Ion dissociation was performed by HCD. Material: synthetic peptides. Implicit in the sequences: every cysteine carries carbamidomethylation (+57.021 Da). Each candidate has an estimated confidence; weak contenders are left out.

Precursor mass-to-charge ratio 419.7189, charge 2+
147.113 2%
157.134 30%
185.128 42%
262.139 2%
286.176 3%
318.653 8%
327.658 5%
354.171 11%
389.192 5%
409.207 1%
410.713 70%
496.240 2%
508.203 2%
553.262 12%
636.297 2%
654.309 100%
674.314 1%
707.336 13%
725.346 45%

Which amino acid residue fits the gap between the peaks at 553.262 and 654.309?
The two peaks differ by 101.047; this matches threonine (T), residue mass 101.048.

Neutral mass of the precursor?
The expression (m/z − 1.00728) × 2 evaluates to 837.423 Da.

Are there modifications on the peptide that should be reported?
Modifications to report: none.

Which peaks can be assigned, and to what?
147.113 → y1+
157.134 → a2+
185.128 → b2+
262.139 → y2+
286.176 → b3+
318.653 → y6-H2O++
327.658 → y6++
354.171 → y7-H2O++
409.207 → y3+
410.713 → parent-H2O++
496.240 → y4+
553.262 → y5+
636.297 → y6-H2O+
654.309 → y6+
674.314 → b7-H2O+
707.336 → y7-H2O+
725.346 → y7+

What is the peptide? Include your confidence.
IATGSFDK, 0.99